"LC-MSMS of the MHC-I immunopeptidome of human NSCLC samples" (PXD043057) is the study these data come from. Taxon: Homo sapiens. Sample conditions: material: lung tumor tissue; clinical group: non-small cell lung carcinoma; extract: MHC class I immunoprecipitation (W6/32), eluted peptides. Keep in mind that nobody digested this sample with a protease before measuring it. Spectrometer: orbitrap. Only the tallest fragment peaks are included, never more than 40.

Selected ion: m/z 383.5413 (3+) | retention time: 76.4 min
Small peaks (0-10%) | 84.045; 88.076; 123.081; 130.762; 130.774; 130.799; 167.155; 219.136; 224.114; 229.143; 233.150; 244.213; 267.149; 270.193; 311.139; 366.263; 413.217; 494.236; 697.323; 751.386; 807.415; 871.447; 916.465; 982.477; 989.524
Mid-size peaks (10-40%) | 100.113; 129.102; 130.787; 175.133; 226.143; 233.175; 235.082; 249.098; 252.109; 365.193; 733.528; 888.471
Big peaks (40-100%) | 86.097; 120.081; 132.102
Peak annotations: 86.097 [immonium L/I], 120.081 [immonium F], 132.102 [y1], 252.109 [b2], 888.471 [a7], 365.193 [b3], 235.082 [b2-NH3], 494.236 [b4], 751.386 [b6-H2O], 84.045 [immonium E-H2O], 916.465 [b7], 224.114 [a2], 233.150 [y2]
Candidate sequences:
#1 NHLEKFFTL: almost certain, 99%
Modified residues: none | Formula: C55H81N13O14 | Calculated monoisotopic mass: 1147.6026 Da | Share of listed intensity explained: 55% | Cleavages seen: 5 of 8 | Order not fixed by the main ion series: N1-H2, K5-F7